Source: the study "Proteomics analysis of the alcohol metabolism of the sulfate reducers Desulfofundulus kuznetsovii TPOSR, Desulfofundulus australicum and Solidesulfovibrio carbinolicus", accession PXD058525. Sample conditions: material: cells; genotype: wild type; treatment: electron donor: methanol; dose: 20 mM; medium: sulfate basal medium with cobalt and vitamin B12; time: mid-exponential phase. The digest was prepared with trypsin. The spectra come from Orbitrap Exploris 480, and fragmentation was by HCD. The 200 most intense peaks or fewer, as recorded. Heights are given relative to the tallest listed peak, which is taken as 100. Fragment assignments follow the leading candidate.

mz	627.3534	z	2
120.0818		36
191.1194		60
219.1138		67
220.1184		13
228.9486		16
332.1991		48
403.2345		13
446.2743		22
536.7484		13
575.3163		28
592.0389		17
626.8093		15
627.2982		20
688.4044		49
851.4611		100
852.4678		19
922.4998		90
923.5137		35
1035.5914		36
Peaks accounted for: {"120.0818": "F immonium", "191.1194": "a_2", "219.1138": "b_2", "220.1184": "b_2 M+1", "332.1991": "b_3", "403.2345": "b_4", "446.2743": "y_4", "575.3163": "y_5", "688.4044": "y_6", "851.4611": "y_7", "852.4678": "y_7 M+1", "922.4998": "y_8", "1035.5914": "y_9"}
Top hit: AFLAYLESLAR (0.99)
Mods: none | Calculated monoisotopic mass: 1252.6816 Da | Error: +8.5 ppm | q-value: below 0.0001 | Protein: Tfp pilus assembly protein PilF (C3Y92_11690, A0A4P6HLI1)